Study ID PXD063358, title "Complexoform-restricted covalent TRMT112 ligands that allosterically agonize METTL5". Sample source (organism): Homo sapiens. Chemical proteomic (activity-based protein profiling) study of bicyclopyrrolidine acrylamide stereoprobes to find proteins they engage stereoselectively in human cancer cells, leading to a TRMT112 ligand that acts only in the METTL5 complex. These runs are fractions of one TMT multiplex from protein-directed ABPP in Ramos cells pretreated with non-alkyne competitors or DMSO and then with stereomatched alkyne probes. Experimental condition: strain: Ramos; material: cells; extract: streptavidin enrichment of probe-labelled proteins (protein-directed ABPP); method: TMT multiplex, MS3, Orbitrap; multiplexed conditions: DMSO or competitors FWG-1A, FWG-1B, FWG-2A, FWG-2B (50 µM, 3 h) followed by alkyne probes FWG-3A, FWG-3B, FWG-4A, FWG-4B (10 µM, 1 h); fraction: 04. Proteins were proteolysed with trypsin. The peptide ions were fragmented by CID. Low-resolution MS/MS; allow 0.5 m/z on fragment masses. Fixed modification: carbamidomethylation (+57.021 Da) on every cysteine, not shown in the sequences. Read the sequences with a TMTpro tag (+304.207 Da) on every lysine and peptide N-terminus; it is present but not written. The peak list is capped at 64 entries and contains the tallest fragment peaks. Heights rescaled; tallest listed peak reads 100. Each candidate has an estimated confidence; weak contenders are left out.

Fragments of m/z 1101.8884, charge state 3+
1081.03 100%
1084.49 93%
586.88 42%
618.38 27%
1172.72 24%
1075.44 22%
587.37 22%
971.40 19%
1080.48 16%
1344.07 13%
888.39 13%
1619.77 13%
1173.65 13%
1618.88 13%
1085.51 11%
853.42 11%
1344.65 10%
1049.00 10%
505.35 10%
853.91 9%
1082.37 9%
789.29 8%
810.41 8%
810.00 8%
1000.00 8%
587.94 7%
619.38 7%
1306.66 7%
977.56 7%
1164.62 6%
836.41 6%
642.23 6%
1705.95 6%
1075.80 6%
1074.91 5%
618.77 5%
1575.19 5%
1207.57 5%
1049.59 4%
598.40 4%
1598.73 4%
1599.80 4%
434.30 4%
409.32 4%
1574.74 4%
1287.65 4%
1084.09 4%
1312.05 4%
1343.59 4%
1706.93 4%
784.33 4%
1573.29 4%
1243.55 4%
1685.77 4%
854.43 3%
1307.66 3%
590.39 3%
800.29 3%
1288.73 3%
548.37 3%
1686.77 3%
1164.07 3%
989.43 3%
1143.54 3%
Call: EALPM[Oxidation]DTEVYESPYADPEEIRPK
Chance of being right: 99%
Mods: oxidation on M5
Precursor error: -2.4 ppm
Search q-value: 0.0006
Protein's organism: Homo sapiens
Neutral mass: 3302.643 Da
Order taken from the database: E1-A2, P4-D6, T7-E8, Y10-E11, P13-A15, I20-R21, P22-K23
Labelled peaks: y4^2+ (409.32) | b2 (505.35) | y2 (548.37) | y7^2+ (586.88) | a3 (590.39) | b3 (618.38) | y11^2+ (810.41) | y12^2+ (853.42) | b6 (977.56) | y15^2+ (1049.00) | y6 (1075.80) | y17^2+ (1164.07) | y7 (1172.72) | y7 isotope (1173.65) | b8 (1207.57) | y8 (1287.65) | b9 (1306.66) | b9 isotope (1307.66) | y20^2+ (1344.07) | b11 (1598.73) | b11 isotope (1599.80) | y11 (1618.88) | y11 isotope (1619.77) | b12 (1685.77) | b12 isotope (1686.77) | y12 (1705.95) | y12 isotope (1706.93)